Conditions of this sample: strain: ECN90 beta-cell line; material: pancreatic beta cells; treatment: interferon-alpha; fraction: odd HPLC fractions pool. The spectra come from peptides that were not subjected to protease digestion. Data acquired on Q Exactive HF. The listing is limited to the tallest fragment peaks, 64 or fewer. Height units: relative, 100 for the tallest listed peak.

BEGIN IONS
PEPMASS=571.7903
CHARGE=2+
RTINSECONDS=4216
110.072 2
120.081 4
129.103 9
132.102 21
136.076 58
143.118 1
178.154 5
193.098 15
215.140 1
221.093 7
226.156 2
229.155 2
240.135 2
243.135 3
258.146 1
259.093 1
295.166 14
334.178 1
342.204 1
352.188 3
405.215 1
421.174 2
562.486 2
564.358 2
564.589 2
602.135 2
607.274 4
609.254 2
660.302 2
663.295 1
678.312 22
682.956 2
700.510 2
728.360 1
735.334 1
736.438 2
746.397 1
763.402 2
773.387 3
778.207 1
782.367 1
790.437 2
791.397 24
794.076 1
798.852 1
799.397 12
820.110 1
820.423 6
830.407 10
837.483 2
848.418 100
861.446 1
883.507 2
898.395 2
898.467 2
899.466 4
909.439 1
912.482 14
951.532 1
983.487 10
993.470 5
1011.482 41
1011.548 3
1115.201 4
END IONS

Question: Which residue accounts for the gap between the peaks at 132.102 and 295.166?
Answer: For a gap of 163.064, the match is tyrosine (Y), with residue mass 163.063.

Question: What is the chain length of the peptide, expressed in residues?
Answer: The peptide has 10 residues.

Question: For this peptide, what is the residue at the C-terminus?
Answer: Leucine or isoleucine [L/I].

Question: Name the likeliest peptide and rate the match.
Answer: KEFSDALGYL - 99%

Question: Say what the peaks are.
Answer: y1 +L 132.102; y2 +Y 295.166; y3 +G 352.188; b2 +KE 258.146; b3 +F 405.215; b5 +SD 607.274; b6 +A 678.312; b7 +L 791.397; b8 +G 848.418; b9 +Y 1011.482; y3-H2O 334.178; b2-H2O 240.135; b6-H2O 660.302; b7-H2O 773.387; b8-H2O 830.407; b9-H2O 993.470; a7 763.402; a8 820.423; a9 983.487; int GY-CO 193.098; int GY 221.093; int FSDA 421.174; imm. F 120.081; imm. Y 136.076